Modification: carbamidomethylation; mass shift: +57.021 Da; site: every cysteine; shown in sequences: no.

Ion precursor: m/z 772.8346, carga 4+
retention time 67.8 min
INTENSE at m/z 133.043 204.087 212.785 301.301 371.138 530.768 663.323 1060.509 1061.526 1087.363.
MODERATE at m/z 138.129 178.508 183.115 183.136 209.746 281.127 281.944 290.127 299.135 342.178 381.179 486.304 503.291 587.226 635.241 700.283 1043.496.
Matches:
* [Gln->pyro-Glu]-QVCTDINECETGQHNCVPNSVCINTR, 60%
Explained peaks:
503.291  y4
663.323  y5
1060.509  y9
530.768  y9++
371.138  b3
700.283  b6
1043.496  y9-NH3
183.115  a2
299.135  PNS internal
133.043  imm(C(cam))

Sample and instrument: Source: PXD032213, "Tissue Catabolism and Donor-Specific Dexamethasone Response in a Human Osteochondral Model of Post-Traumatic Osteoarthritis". Taxonomy: Homo sapiens. Sample conditions: material: articular cartilage; clinical group: normal (Collins grade 0-1); treatment: no treatment; time: 21 days culture; medium: low-glucose phenol red-free DMEM. Proteins were proteolysed with trypsin. Acquisition details: instrument Q Exactive HF-X, fragmentation HCD.